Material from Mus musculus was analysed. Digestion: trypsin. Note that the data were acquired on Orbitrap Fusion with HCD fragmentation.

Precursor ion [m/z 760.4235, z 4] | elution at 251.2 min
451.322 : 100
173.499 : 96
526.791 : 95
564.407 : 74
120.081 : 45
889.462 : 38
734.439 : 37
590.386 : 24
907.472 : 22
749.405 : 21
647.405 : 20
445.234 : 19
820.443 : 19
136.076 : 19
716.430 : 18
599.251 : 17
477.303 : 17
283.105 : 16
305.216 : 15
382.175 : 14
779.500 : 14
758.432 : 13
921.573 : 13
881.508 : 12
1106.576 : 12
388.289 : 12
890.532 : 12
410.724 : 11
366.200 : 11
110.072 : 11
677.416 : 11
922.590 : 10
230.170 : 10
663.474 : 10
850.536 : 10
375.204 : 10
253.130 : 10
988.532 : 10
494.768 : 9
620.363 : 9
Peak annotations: 110.072 is immonium H | 120.081 is immonium F | 305.216 is tag ion | 451.322 is y1+ | 477.303 is b2+ | 564.407 is y2+ | 590.386 is b3+ | 647.405 is b4+ | 663.474 is y3+ | 716.430 is b5-H2O+ | 734.439 is b5+ | 758.432 is y11++ | 881.508 is b6+ | 922.590 is y6+ | 1106.576 is b9-NH3+
Potential peptides: {"[+304.2071]-TAIGSFNGALSTVPVHEMGTTVIK[+304.2071]": 0.90}
Mods: a TMTpro tag on the N-terminus and a TMTpro tag on K24; Theoretical neutral mass: 3037.6767 Da; Mass error: -3.9 ppm; Matched intensity: 44%; Cleavages seen: 10 of 23